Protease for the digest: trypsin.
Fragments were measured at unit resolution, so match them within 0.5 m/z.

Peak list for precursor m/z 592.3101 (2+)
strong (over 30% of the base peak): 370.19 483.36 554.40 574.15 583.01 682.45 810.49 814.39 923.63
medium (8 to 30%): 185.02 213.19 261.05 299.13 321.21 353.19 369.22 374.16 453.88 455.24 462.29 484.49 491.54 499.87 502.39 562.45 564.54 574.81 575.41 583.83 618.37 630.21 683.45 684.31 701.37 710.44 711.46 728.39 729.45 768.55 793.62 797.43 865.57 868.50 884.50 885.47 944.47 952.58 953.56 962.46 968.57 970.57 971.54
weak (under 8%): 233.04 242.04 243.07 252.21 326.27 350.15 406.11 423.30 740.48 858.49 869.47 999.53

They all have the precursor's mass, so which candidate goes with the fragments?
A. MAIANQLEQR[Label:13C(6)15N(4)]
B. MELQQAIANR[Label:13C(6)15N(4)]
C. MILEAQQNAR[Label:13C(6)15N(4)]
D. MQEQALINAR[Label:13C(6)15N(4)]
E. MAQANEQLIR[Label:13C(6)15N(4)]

(B)
The counts of b and y ions that match are 6 for A, 18 for B, 4 for C, 8 for D and 3 for E.

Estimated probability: 0.99
What each peak is: p-H2O++ 583.01 | y3 370.19 | y6 682.45 | y7 810.49 | y5 554.40 | b7 814.39 | y8 923.63 | y4 483.36 | y8++ 462.29 | a9 971.54 | b2 261.05 | y2 299.13 | b8-NH3 868.50 | b6 701.37 | b5 630.21 | b3 374.16 | b8 885.47 | b4 502.39 | y1 185.02 | b6-NH3 684.31 | b7-NH3 797.43 | y3-NH3 353.19 | y6 M+1 683.45 | b8-NH3 M+1 869.47 | b2-H2O 243.07 | b9 999.53 | a2 233.04